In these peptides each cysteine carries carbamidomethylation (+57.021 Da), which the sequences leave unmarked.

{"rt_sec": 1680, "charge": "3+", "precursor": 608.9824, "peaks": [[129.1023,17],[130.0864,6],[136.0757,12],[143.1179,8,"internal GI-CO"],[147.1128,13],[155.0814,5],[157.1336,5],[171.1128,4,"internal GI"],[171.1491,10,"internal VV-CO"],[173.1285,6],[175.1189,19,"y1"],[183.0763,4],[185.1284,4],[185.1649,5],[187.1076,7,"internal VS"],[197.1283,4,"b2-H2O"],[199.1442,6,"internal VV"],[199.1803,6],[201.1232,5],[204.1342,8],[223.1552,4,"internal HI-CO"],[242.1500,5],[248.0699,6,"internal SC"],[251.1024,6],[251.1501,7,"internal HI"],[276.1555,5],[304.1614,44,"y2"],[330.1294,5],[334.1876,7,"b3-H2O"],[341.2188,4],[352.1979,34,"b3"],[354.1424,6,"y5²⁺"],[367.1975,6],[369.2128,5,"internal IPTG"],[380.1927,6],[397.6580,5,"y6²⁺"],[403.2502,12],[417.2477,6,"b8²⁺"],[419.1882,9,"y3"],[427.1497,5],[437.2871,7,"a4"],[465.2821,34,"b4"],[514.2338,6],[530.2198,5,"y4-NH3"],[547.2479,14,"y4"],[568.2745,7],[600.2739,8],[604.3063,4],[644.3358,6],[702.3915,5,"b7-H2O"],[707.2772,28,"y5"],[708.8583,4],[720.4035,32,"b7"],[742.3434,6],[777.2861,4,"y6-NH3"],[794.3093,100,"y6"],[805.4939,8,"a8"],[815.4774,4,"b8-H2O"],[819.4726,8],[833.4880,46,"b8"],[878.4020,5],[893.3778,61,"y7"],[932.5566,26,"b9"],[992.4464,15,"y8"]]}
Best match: ITHIPTGIVVSCQDER
Estimated probability: 99%
Modifications: only the fixed ones
Elemental formula: C77H129N23O26S
Monoisotopic mass: 1823.9200 Da
Error: +2.9 ppm
Matched intensity: 74%
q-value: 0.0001
Protein match: Peptide chain release factor 1 (prfA, I4BVJ4)
Location: 246-261
Neutral mass: 1823.925 Da
Residues whose order the peaks leave open: I1-H3, P5-G7

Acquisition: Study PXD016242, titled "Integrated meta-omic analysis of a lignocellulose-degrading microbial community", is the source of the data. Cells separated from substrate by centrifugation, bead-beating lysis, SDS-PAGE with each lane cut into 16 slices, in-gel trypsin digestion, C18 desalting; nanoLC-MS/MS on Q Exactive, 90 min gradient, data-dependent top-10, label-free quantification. The sample: organism: SEM1b microbial consortium (Ruminiclostridium thermocellum, Coprothermobacter proteolyticus, Methanothermobacter thermautotrophicus and others); material: cells from culture; medium: spruce cellulose medium; time: 23 h. The peptides result from digestion with trypsin. Instrument: Q Exactive, HCD.